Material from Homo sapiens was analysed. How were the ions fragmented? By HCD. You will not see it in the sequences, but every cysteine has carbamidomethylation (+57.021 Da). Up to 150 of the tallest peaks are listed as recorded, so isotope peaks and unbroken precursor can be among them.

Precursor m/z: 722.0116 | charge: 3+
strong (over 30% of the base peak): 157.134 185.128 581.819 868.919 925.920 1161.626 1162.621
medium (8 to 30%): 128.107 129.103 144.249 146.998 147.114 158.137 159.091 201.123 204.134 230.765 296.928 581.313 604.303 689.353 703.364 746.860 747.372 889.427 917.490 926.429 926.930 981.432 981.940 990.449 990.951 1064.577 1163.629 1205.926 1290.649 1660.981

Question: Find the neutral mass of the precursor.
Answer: 2163.013 Da. Working: subtract the proton mass 1.00728 from the m/z, then multiply by 3.

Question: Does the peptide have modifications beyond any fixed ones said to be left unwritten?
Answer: No.

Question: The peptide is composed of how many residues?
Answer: Its length is 19 residues.

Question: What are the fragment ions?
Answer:
- 147.114: y1 +K
- 204.134: y2 +G
- 604.303: y5 +ERD
- 703.364: y6 +V
- 917.490: y8 +TL
- 1064.577: y9 +F
- 1161.626: y10 +P
- 581.313: y10(2+)
- 1290.649: y11 +E
- 689.353: y12(2+) +S
- 746.860: y13(2+) +D
- 925.920: y16(2+) +DGW
- 990.449: y17(2+) +E
- 185.128: b2 +AL
- 129.103: y1-18
- 981.432: y17-18(2+)
- 157.134: a2
- 159.091: imm W
- 158.137: a2 M+1
- 926.429: y16(2+) M+1
- 926.930: y16(2+) M+2
- 981.940: y17-18(2+) M+1
- 990.951: y17(2+) M+1
- 1162.621: y10 M+1
- 1163.629: y10 M+2

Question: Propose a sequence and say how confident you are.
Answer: ALEDGWDSEPFTLVERDGK, 0.99

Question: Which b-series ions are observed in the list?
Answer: b2.

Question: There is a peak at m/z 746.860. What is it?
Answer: m/z 746.860, ion y13(2+), the last 13 residues (DSEPFTLVERDGK), charge 2+.

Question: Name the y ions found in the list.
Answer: y1, y2, y5, y6, y8, y9, y10, y11, y12, y13, y16 and y17.

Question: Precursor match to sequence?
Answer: By calculation the m/z is 722.0113, which means an error of +0.4 ppm.